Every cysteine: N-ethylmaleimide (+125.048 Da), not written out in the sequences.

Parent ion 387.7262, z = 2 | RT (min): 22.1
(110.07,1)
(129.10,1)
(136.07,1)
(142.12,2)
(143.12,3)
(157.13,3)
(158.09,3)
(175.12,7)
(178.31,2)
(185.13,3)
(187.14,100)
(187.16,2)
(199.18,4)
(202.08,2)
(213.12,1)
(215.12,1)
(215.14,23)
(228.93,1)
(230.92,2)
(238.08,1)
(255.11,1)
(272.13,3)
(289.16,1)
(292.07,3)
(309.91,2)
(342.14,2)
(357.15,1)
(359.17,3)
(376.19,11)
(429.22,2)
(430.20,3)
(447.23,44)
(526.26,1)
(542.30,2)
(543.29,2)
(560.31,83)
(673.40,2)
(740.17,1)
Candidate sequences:
- TLIASNR | high, 99%
Precursor mass error: -2.2 ppm | Bond coverage: 6 of 6 | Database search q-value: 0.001 | Order not shown by the fragments: none
Peak labels:
157.13 int. IA-CO
158.09 y1-NH3
175.12 y1
185.13 int. IA
187.14 a2
202.08 int. SN
215.12 y4-H2O++
215.14 b2
272.13 y2-NH3
289.16 y2
359.17 y3-NH3
376.19 y3
429.22 y4-H2O
430.20 y4-NH3
447.23 y4
542.30 y5-H2O
543.29 y5-NH3
560.31 y5
673.40 y6

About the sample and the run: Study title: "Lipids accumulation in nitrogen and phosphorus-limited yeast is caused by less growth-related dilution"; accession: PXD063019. The study's record names Yarrowia lipolytica and Rhodotorula toruloides. Experimental condition: strain: IFO0880; material: cells; method: label-free data-dependent acquisition, Orbitrap Fusion Lumos. Digestion was done with trypsin. Precursors were fragmented using HCD.